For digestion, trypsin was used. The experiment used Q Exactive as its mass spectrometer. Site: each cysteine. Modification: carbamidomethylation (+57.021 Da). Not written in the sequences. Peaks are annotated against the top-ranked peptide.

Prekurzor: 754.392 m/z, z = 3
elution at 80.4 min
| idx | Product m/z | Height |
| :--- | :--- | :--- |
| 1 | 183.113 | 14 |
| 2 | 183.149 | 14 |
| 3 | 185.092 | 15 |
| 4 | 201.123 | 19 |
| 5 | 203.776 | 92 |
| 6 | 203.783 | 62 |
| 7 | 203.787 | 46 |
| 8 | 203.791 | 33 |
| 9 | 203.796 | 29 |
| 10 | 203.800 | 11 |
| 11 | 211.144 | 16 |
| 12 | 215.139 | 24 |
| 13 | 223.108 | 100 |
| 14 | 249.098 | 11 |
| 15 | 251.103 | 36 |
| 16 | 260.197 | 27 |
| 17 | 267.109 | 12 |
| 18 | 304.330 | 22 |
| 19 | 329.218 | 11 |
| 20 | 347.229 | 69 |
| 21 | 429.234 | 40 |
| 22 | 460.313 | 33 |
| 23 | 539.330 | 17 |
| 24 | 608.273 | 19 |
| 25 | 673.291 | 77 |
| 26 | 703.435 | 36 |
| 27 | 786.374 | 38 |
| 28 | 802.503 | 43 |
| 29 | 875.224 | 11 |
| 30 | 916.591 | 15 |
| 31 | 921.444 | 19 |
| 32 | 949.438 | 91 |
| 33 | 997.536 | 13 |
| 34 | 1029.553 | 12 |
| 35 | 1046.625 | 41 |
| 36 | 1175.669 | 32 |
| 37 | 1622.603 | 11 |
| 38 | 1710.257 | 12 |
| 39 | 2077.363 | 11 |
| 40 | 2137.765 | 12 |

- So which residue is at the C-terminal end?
  Lysine (K).

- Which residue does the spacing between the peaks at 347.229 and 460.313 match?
  The interval measures 113.084 and matches leucine or isoleucine (L/I), residue mass 113.084.

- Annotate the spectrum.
  183.113 int(IS-H2O) | 201.123 int(IS) | 249.098 int(HE-H2O) | 260.197 y2 | 267.109 int(HE) | 329.218 y3-H2O | 347.229 y3 | 460.313 y4 | 608.273 b10^2+ | 673.291 b6 | 703.435 y7 | 786.374 b7 | 802.503 y8 | 921.444 a8 | 949.438 b8 | 1046.625 y10 | 1175.669 y11

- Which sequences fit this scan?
  TREGNDLYHEMIVSGVISLK (confidence 99%)

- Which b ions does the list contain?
  b6, b7, b8 and b10.

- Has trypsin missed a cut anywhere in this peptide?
  After R2; 1 in total.

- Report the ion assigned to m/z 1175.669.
  The ion at m/z 1175.669 is y11, corresponding to the last 11 residues (EMIVSGVISLK), charge 1+.